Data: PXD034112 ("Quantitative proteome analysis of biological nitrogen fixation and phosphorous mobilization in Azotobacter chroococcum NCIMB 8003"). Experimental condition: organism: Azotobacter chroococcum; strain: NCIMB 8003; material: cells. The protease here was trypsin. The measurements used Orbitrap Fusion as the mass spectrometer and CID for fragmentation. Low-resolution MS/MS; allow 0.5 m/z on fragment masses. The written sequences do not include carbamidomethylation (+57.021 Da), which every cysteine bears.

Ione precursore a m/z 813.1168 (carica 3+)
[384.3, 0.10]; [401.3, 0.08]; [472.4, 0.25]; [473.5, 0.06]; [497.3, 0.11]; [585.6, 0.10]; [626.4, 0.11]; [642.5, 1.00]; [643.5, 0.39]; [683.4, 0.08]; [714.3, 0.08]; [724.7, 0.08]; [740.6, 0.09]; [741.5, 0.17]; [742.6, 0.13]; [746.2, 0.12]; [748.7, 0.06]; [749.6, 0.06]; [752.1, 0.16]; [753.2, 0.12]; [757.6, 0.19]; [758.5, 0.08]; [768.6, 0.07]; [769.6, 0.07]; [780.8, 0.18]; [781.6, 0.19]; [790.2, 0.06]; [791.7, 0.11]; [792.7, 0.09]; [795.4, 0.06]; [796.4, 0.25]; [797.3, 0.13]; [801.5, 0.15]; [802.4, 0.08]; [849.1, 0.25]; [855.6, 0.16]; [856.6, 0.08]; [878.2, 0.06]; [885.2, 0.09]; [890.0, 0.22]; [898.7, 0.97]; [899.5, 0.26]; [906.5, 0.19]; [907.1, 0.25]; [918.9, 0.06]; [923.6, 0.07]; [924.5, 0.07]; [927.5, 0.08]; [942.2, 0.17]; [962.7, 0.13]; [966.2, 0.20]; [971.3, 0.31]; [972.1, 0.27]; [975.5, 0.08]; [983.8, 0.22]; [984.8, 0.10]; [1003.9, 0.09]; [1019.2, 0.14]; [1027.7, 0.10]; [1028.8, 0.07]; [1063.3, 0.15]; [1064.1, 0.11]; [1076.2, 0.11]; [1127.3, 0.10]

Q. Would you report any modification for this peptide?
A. No modifications to list.

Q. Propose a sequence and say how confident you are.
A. ALQAIEGLKGDNEDQNVGIALLR - high, 99%

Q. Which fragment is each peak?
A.
384.3: b4
401.3: y3
472.4: y4
473.5: y4 isotope
497.3: b5
585.6: y5
626.4: b6
642.5: y6
643.5: y6 isotope
683.4: b7
741.5: y7
757.6: y14++
768.6: a8
796.4: b8
797.3: b8 isotope
849.1: b16++
855.6: y8
856.6: y8 isotope
878.2: y16++
898.7: b17++
906.5: y17++ or b9-H2O
924.5: b9
971.3: y18++
983.8: b19++ or y9
1019.2: b20++
1027.7: y19++
1063.3: y20++
1127.3: y21++

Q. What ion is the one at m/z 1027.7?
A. It is y19++ at m/z 1027.7: the last 19 residues (IEGLKGDNEDQNVGIALLR), charge 2+.